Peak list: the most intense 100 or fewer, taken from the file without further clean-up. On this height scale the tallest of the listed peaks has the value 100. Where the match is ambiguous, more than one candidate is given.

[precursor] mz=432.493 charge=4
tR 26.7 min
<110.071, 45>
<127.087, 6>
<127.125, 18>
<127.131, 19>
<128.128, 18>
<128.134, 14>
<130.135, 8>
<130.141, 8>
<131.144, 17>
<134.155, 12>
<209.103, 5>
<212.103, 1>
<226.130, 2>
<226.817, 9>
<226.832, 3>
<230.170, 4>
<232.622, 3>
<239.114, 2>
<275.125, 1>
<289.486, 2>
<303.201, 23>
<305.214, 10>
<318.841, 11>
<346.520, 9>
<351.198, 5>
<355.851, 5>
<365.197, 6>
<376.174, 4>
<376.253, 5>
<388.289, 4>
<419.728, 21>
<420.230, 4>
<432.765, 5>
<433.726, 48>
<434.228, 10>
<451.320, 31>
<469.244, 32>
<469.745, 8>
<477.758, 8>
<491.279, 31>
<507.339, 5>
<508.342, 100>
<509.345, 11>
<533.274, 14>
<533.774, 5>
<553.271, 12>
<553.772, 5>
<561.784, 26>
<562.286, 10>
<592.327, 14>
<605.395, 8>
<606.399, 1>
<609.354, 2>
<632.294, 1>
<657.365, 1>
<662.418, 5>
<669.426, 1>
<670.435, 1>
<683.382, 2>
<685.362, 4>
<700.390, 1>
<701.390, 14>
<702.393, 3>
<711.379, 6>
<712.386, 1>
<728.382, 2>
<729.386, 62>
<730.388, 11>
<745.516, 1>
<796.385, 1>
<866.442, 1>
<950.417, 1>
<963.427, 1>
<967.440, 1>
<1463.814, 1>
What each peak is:
m/z 110.071: Imm-H
m/z 127.125: reporter
m/z 127.131: reporter
m/z 128.128: reporter
m/z 128.134: reporter
m/z 130.135: reporter
m/z 130.141: reporter
m/z 131.144: reporter
m/z 134.155: reporter
m/z 209.103: int(HA)
m/z 212.103: int(GPG)
m/z 239.114: int(TH)
m/z 275.125: int(HH)
m/z 289.486: b5+++
m/z 303.201: y3++
m/z 305.214: whole tag
m/z 355.851: b7+++
m/z 365.197: b4++
m/z 376.174: int(THH)
m/z 376.253: b1+
m/z 451.320: y1+
m/z 469.244: b6++
m/z 469.745: b6++ 13C
m/z 491.279: b2+
m/z 508.342: y2+
m/z 509.345: y2+ 13C
m/z 533.274: b7++
m/z 533.774: b7++ 13C
m/z 553.271: b8-NH3++
m/z 553.772: b8-NH3++ 13C
m/z 561.784: b8++
m/z 562.286: b8++ 13C
m/z 592.327: b3+
m/z 605.395: y3+
m/z 606.399: y3+ 13C
m/z 662.418: y4+
m/z 701.390: a4+
m/z 702.393: a4+ 13C
m/z 711.379: b4-H2O+
m/z 712.386: b4-H2O+ 13C
m/z 729.386: b4+
m/z 730.388: b4+ 13C
m/z 866.442: b5+
Possible identities:
#1 [+304.2071]-ADTHHAQGPGK[+304.2071] - 0.99
Mods: a TMTpro tag on the N-terminus and a TMTpro tag on K11 | Monoisotopic mass: 1725.9408 Da | Matched intensity: 78% | Backbone bonds with an ion: 10 of 10

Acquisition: Digestion of the proteins employed trypsin. The experiment used Orbitrap Fusion Lumos as its mass spectrometer.